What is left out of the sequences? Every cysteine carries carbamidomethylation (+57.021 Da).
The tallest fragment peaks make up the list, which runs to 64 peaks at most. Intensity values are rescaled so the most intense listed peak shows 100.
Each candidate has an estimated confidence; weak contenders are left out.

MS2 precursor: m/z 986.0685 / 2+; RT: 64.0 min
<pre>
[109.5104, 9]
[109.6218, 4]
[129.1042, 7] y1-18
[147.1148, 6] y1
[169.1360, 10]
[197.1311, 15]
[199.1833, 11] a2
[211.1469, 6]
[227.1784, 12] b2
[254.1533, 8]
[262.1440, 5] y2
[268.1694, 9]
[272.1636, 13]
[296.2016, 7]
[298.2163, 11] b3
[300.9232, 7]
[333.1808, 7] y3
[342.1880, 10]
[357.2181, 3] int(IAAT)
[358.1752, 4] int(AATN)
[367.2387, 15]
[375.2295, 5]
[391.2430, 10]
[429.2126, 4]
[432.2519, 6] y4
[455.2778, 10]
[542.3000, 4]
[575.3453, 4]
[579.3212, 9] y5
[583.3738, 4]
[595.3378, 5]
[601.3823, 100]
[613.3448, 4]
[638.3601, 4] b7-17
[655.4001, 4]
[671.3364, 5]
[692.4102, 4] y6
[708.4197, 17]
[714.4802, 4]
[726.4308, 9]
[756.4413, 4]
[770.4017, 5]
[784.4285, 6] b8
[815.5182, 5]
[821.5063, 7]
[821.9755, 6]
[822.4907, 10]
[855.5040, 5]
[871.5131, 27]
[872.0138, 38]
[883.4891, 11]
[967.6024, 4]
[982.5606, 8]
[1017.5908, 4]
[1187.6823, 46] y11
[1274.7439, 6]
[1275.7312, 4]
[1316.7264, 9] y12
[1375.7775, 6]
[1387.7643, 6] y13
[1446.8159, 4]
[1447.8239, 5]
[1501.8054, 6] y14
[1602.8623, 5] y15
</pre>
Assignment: LIAATNAEPGDLLLFVADK (confidence 0.90)
Elemental formula: C90H147N21O28 | Cleavages seen: 13 of 18 | Source protein: Aspartate--tRNA ligase (aspS, A0A7Z8CXB2) | Protein positions: 380-398 | Precursor neutral mass: 1970.122 Da

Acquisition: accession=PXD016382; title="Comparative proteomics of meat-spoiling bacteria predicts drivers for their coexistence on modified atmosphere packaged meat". The sample: material: bacterial cells; medium: meat simulation medium; time: exponential growth phase. Peptides were generated by digestion with trypsin. Note that the data were acquired on Q Exactive HF-X with HCD fragmentation.